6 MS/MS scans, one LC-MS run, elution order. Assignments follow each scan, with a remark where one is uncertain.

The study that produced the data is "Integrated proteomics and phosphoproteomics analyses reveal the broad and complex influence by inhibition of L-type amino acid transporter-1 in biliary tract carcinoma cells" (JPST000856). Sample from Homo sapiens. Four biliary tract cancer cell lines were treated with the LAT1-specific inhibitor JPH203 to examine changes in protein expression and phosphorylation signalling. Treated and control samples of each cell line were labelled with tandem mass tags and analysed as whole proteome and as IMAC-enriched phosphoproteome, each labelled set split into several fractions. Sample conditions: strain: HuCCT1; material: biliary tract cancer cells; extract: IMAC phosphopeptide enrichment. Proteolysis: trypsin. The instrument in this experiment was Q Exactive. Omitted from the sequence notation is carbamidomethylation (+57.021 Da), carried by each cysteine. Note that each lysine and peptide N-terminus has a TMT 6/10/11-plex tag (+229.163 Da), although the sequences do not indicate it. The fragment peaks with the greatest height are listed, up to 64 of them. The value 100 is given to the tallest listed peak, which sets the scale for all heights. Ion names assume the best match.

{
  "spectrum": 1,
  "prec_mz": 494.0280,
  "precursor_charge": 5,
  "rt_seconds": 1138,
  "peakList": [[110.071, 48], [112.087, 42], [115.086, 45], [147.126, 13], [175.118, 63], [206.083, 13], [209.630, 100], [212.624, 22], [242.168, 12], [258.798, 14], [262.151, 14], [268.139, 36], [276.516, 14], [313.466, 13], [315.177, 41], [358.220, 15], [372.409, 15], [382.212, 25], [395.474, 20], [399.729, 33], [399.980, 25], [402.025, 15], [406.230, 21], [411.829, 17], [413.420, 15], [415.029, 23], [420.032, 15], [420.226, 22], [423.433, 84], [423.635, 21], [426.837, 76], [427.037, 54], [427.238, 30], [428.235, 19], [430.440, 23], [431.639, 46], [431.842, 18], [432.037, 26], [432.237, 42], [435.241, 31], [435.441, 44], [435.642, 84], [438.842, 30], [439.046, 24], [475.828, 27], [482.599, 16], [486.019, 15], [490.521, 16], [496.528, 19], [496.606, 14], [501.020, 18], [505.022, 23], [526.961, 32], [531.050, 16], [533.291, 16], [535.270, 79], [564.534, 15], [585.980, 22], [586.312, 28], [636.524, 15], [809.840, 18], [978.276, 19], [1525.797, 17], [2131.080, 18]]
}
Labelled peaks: no assignments
Match: no peptide assigned
Precursor neutral mass: 2465.104 Da

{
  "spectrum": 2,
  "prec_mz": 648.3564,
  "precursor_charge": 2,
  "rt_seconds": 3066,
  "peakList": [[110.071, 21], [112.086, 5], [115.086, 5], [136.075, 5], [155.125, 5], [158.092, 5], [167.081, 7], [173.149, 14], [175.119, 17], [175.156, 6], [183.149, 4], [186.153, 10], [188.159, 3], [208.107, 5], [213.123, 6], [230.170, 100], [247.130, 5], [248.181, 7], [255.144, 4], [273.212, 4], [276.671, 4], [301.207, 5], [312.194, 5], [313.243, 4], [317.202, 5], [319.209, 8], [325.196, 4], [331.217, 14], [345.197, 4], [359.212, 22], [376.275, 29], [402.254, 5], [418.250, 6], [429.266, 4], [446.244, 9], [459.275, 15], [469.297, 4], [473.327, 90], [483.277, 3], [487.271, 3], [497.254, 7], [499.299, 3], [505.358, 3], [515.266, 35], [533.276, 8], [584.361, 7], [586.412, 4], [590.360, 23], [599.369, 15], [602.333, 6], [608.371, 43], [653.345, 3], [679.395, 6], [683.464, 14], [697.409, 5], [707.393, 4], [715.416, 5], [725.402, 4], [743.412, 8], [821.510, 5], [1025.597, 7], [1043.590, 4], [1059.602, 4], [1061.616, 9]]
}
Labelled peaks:
ion	m/z
intact tag	230.170
a1	331.217
b1	359.212
y1	376.275
a2	418.250
b2	446.244
y2	473.327
b3-H3PO4	515.266
y3	586.412
prec-H3PO4^2	599.369
y4	683.464
b5-H3PO4	725.402
Match: ESS(ph)PLPK, moderate, 80%; alternatively anything else, very weak, 20%
Precursor neutral mass: 1294.698 Da

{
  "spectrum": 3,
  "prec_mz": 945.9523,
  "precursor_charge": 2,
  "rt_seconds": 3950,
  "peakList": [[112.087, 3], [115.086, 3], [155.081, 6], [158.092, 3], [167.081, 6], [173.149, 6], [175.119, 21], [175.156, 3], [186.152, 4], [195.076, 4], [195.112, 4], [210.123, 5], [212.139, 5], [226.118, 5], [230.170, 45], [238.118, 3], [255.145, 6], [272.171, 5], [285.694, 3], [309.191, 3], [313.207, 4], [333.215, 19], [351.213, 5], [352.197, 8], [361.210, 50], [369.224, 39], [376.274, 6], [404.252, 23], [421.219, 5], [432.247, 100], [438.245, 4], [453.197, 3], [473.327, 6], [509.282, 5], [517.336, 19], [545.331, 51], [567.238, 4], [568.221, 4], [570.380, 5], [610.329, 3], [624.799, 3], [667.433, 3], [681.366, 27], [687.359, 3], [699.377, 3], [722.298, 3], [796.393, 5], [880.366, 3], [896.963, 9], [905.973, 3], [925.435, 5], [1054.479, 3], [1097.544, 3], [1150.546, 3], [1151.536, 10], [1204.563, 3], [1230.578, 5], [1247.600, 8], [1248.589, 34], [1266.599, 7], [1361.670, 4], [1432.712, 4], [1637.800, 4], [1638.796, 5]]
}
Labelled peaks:
ion	m/z
imm(R-NH3)	112.087
y1-NH3	158.092
y1	175.119
int PP	195.112
int PQ	226.118
intact tag	230.170
y2-NH3	255.145
y2	272.171
a1	333.215
y3-H2O	351.213
y3-NH3	352.197
b1	361.210
y3	369.224
a2	404.252
b2	432.247
y4-H2O	438.245
y5-H2O	509.282
a3	517.336
b3	545.331
y10-H2O^2	567.238
y6-H3PO4	610.329
y7-H3PO4	681.366
y8-H3PO4	796.393
y9-H3PO4	925.435
y11-H3PO4	1150.546
y12-H3PO4	1247.600
Match: MALPPQEDAT(ph)ASPPR as its M+1 isotope, strong, 90%
Chemical formula: C75[13C]4H130N20[15N]O28PS; Precursor neutral mass: 1889.890 Da (M+1 peak)

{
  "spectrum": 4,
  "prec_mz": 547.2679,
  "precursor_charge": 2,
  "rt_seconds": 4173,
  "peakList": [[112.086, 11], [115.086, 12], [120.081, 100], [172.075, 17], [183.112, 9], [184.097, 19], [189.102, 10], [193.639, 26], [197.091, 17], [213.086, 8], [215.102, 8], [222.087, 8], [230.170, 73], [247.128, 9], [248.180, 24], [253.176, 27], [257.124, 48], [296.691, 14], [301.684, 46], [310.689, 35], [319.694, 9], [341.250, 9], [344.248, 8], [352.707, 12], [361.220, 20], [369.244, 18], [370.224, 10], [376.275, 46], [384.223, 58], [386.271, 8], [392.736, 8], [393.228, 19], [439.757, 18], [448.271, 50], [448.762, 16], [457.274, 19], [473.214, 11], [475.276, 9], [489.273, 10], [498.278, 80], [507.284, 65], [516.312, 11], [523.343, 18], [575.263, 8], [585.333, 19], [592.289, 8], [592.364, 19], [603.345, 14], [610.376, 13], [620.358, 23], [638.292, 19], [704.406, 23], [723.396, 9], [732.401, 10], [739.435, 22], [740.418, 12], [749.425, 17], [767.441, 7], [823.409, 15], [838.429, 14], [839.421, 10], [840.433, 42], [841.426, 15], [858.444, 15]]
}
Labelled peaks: no assignments
Match: unknown
Precursor neutral mass: 1092.521 Da

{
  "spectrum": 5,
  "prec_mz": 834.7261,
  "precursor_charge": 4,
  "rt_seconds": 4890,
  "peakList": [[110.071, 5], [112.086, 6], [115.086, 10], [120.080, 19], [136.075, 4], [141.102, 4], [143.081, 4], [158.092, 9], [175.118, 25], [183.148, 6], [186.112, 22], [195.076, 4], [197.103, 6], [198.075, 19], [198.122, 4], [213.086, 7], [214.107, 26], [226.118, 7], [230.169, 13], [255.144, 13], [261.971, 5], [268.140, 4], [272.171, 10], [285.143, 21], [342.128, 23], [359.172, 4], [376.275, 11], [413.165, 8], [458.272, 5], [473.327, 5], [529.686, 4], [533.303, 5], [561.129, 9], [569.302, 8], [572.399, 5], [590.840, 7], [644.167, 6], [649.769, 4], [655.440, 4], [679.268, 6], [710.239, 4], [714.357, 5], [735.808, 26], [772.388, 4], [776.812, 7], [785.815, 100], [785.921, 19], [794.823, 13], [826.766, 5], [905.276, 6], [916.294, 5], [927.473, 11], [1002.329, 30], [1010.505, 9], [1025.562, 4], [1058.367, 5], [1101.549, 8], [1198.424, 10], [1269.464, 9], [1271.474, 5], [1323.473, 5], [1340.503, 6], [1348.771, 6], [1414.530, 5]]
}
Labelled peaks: no assignments
Match: unknown
Precursor neutral mass: 3334.875 Da

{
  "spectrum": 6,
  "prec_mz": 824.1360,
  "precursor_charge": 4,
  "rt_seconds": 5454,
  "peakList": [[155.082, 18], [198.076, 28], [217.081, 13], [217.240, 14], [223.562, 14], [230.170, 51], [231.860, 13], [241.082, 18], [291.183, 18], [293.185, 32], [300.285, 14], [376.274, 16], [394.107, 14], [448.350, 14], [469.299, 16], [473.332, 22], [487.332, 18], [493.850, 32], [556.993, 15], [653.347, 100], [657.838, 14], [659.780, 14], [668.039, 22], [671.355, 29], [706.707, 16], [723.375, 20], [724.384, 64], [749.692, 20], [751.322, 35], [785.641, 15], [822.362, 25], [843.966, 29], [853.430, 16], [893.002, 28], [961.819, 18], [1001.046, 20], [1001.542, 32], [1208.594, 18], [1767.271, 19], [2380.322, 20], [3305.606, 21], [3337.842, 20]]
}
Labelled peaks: no assignments
Match: no peptide assigned
Precursor neutral mass: 3292.515 Da